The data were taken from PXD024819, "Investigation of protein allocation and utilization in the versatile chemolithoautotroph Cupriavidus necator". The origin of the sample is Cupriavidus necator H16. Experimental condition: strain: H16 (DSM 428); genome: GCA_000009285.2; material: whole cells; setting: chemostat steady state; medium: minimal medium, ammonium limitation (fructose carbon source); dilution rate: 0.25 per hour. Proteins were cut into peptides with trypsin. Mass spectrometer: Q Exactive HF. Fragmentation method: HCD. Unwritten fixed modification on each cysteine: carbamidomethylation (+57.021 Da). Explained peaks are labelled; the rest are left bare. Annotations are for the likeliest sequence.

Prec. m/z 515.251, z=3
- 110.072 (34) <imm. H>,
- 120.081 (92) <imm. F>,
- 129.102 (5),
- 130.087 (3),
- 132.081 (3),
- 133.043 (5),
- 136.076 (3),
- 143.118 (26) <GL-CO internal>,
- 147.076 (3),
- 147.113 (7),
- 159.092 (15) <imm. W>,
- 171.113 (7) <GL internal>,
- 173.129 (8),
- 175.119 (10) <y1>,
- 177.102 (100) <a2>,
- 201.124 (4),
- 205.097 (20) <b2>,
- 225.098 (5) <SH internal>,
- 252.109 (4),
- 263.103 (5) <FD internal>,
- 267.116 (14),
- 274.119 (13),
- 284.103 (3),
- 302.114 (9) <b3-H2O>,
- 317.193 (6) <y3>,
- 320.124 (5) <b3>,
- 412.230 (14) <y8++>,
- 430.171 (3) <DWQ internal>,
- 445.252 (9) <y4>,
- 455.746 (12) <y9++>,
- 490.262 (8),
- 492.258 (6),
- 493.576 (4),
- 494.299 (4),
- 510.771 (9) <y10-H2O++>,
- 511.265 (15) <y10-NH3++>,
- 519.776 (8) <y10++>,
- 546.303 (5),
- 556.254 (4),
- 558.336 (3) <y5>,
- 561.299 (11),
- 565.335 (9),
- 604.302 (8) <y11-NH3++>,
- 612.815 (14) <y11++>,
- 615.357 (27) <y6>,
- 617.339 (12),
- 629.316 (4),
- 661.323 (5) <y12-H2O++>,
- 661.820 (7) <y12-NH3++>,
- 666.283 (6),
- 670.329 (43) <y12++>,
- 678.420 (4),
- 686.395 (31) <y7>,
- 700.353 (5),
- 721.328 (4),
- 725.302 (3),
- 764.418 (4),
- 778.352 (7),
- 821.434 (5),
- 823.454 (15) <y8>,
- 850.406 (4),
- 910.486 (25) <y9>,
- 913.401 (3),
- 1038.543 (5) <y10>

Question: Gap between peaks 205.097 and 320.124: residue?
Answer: A residue mass of 115.027, that of aspartate (D), matches the observed gap of 115.027.

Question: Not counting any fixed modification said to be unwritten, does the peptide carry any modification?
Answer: None.

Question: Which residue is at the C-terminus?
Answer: Arginine [R].

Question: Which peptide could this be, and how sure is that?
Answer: GFDWQSHAGLQAAR (very high)

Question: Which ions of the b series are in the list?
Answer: b2 and b3.